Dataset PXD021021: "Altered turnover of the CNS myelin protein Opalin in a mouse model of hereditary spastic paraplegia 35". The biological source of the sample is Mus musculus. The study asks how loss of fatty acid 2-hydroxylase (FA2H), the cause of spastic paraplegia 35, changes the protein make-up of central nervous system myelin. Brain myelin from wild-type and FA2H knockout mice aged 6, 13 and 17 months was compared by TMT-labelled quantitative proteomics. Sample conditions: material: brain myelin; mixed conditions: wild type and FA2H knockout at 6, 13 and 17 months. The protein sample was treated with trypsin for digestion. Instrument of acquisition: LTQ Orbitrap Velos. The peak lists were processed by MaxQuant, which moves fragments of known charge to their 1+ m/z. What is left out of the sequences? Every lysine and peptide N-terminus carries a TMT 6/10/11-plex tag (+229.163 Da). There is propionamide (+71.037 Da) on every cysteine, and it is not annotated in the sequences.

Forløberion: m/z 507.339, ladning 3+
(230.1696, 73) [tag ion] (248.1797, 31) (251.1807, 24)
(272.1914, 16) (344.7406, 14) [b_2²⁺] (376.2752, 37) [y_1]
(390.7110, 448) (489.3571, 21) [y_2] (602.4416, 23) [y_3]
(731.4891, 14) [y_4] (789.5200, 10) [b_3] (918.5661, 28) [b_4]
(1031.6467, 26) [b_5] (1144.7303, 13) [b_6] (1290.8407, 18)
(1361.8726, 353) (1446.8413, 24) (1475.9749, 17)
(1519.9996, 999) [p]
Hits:
- KTTELIK | high, 90%
Calculated mass: 1518.9954 Da
Neutral mass: 1518.995 Da